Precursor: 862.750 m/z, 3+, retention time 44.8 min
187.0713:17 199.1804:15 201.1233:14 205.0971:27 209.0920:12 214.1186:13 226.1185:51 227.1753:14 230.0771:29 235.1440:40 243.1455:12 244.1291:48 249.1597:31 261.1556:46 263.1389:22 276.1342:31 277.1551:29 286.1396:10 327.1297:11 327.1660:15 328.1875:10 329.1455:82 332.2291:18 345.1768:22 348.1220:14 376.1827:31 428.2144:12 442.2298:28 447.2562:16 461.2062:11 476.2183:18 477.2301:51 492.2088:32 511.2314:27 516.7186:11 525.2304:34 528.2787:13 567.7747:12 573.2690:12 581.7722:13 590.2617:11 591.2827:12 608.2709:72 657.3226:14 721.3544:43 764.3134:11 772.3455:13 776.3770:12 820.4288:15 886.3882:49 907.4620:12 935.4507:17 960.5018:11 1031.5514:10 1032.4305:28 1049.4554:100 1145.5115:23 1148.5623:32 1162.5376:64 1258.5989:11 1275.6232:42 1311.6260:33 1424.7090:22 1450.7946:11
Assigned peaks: 261.1556: y2 +KN | 376.1827: y3 +D | 477.2301: y4 +T | 608.2709: y5 +M | 721.3544: y6 +I | 820.4288: y7 +V | 935.4507: y8 +D | 1148.5623: y10 +VN | 1311.6260: y11 +Y | 1424.7090: y12 +I | 187.0713: b2 +GE | 286.1396: b3 +V | 528.2787: b5 +NK | 657.3226: b6 +E | 772.3455: b7 +D | 886.3882: b8 +N | 1049.4554: b9 +Y | 525.2304: b9^2+ | 1162.5376: b10 +I | 581.7722: b10^2+ | 1275.6232: b11 +I | 243.1455: y2-H2O | 244.1291: y2-NH3 | 590.2617: y5-H2O | 1032.4305: b9-NH3 | 516.7186: b9-NH3^2+ | 1145.5115: b10-NH3 | 1258.5989: b11-NH3 | 199.1804: internal II-CO | 214.1186: internal VN | 227.1753: internal II | 230.0771: internal DN | 235.1440: internal YV-CO | 249.1597: internal YI-CO | 263.1389: internal YV | 277.1551: internal YI | 327.1660: internal TDK-H2O | 328.1875: internal DVI | 329.1455: internal VND | 345.1768: internal TDK | 348.1220: internal MTD | 428.2144: internal VNDV | 442.2298: internal NDVI | 461.2062: internal IMTD | 476.2183: internal MTDK | 492.2088: internal YVND
Proposed sequence: GEVNKEDNYIIYVNDVIMTDKN (high, 99%)
PTMs: none | Calculated monoisotopic mass: 2585.2319 Da | Intensity explained: 81% | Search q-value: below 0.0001 | Protein match: Exported protein (VSAL_II0288, B6EQR4) | Neutral mass: 2585.228 Da | Order not fixed by the main ion series: G1-E2, N4-K5, V13-N14, K21-N22

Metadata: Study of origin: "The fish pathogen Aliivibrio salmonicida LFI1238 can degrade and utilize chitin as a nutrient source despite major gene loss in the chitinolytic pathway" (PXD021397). The analysed material came from Aliivibrio salmonicida LFI1238. The sample: strain: LFI1238; medium: minimal medium with 1% beta-chitin as sole carbon source; time: mid-exponential phase. For digestion, trypsin was used. The mass spectrometer used was Q Exactive, with HCD as the fragmentation method.